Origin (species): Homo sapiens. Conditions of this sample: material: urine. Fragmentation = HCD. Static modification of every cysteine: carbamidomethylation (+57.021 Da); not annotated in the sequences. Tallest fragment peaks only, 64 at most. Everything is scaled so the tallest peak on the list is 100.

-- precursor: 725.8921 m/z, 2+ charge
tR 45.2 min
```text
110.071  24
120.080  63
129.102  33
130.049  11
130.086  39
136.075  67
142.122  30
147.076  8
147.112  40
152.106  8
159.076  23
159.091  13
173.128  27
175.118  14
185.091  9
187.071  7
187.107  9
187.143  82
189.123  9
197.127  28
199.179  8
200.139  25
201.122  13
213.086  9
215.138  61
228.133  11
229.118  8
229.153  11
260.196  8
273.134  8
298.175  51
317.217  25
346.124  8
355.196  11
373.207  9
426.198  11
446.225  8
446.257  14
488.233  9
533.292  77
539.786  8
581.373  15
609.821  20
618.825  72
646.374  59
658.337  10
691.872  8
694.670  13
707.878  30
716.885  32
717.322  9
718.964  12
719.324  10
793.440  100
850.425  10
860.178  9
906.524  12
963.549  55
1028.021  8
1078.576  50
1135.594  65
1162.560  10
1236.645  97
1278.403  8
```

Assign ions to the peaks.
147.112 -> y1; 260.196 -> y2; 317.217 -> y3; 446.257 -> y4; 533.292 -> y5; 646.374 -> y6; 793.440 -> y7; 906.524 -> y8; 963.549 -> y9; 1078.576 -> y10; 539.786 -> y10(2+); 1135.594 -> y11; 1236.645 -> y12; 618.825 -> y12(2+); 215.138 -> b2; 373.207 -> b4; 488.233 -> b5; 658.337 -> b7; 129.102 -> y1-18; 130.086 -> y1-17; 609.821 -> y12-18(2+); 197.127 -> b2-18; 298.175 -> b3-18; 355.196 -> b4-18; 187.143 -> a2; 716.885 -> prec-18(2+); 159.076 -> internal TG; 173.128 -> internal LS-28; 187.071 -> internal EG; 201.122 -> internal LS; 120.080 -> imm. F

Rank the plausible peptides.
* LTTGN[Deamidated]GLFLSEGLK - very high

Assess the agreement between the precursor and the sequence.
Taking 725.8930 as the calculated m/z, the error equals -1.3 ppm.

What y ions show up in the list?
y1, y2, y3, y4, y5, y6, y7, y8, y9, y10, y11 and y12.

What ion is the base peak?
Ion y7 is the peak at m/z 793.440: the last 7 residues (FLSEGLK), charge 1+.

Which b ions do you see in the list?
b2, b4, b5 and b7.